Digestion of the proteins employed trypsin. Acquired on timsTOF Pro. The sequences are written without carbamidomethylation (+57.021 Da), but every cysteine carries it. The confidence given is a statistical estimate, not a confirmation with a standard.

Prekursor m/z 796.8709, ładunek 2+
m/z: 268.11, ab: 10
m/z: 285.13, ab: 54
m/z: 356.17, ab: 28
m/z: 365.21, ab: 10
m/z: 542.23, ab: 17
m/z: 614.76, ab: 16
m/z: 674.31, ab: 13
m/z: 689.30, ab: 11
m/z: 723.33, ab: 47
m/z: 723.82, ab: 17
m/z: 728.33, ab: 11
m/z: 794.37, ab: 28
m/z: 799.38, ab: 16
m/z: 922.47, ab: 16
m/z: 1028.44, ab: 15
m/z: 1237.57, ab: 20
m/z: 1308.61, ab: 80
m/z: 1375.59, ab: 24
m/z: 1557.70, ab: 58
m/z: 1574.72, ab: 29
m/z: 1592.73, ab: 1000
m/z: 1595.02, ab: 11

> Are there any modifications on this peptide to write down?
No, there is none to report.

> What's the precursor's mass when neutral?
Using (m/z − 1.00728) × 2, the mass is 1591.727 Da.

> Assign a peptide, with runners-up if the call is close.
FHAGEEKNDAEFAK
Assignment confidence: 99%
Competing matches: none

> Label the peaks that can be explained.
285.13 -> b2, 356.17 -> b3, 365.21 -> y3, 542.23 -> b5, 614.76 -> b11²⁺, 723.33 -> y13²⁺, 723.82 -> b13²⁺, 794.37 -> y7, 799.38 -> b7, 922.47 -> y8, 1028.44 -> b9, 1237.57 -> y11, 1308.61 -> y12, 1375.59 -> b12, 1592.73 -> parent